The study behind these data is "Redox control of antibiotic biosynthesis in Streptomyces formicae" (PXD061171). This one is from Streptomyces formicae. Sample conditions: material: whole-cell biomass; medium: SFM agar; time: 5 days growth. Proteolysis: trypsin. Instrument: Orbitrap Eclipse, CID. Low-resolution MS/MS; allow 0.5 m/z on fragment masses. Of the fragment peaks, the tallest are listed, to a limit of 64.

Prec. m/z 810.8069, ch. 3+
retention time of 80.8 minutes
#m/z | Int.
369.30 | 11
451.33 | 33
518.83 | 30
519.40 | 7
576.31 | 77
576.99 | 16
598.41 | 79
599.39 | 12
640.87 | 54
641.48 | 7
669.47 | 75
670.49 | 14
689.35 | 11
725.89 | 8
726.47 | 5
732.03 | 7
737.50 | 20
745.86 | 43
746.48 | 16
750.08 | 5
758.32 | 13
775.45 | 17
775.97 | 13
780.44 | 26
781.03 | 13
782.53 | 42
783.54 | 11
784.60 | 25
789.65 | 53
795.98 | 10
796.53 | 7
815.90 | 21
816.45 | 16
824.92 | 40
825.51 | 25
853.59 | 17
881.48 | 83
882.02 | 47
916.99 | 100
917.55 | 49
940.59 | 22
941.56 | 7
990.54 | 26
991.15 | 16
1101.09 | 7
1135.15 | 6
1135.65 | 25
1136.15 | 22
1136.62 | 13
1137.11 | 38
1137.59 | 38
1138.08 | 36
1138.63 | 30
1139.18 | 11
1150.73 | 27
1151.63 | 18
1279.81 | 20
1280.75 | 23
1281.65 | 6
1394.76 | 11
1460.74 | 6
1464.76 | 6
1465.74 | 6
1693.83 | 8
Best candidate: (tmtpro)-K(tmtpro)PSDDEPLSALAFK(tmtpro) - almost certain, 99%
Modified residues: a TMTpro tag on the N-terminus, a TMTpro tag on K1 and a TMTpro tag on K14; Molecular formula: C92[13C]21H183N19[15N]6O32; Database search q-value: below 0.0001; Source protein: Elongation factor G (fusA, A0A291QDD4); Organism: Streptomyces formicae; Observed mass: 2429.399 Da
Fragment matches: b12^2 (916.99), b11^2 (881.48), y2 (598.41), b5^2 or y8^2 (576.31), y3 (669.47), y9^2 or b6^2 (640.87), b9^2 (789.65), b8^2 (745.86), y4 (782.53), b10^2 (824.92), y1 (451.33), b4^2 (518.83), y8 (1150.73), b9-18^2 (780.44), b13^2 (990.54), b6 (1280.75), y6 (940.59), b10-18^2 (815.90), b1 (737.50), y9 (1279.81), y5 (853.59), y3 isotope (670.49), y2 isotope (599.39), y10 (1394.76), y4 isotope (783.54), b1^2 (369.30), y13 (1693.83), y6 isotope (941.56), b6 isotope (1281.65)